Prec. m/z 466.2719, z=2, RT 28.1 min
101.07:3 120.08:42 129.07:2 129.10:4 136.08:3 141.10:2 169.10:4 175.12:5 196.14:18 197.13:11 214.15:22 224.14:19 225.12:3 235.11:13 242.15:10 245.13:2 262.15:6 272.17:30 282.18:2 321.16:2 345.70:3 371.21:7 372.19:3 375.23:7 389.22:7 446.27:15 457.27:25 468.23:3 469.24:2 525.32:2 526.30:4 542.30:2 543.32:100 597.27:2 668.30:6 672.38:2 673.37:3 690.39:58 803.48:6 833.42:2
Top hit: QLFPAISR
Match confidence: 99%
Elemental formula: C43H70N12O11
Precursor error: +0.6 ppm
Intensity explained: 85%
Bonds covered: 7 of 7
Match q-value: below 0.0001
Protein: inorganic diphosphatase (Amuc_1225, B2URG5)
Species: Akkermansia muciniphila
Precursor neutral mass: 930.529 Da
Fragment annotation: 543.32 y5; 690.39 y6; 120.08 imm. F; 272.17 y5^2; 457.27 precursor-H2O^2; 214.15 a2; 224.14 b2-H2O; 446.27 y4; 242.15 b2; 371.21 b3-H2O; 389.22 b3; 375.23 y3; 803.48 y7; 262.15 y2; 175.12 y1; 169.10 int PA; 526.30 y5-NH3; 345.70 y6^2; 101.07 a1; 372.19 b3-NH3; 673.37 y6-NH3; 225.12 b2-NH3; 672.38 y6-H2O; 245.13 y2-NH3; 141.10 int PA-CO; 282.18 int PAI; 525.32 y5-H2O

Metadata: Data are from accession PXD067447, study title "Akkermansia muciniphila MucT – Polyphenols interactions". Taxonomy: Akkermansia muciniphila ATCC BAA-835. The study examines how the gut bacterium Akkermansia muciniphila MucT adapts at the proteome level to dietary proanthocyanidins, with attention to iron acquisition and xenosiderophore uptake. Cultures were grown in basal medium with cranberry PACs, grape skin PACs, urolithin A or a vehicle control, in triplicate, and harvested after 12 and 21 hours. Recorded for this sample: strain: MucT (ATCC BAA-835); material: cells; medium: basal medium; treatment: vehicle control; time: 21 h. The proteins were cleaved with trypsin. Which instrument and fragmentation? Orbitrap Exploris 480 and HCD.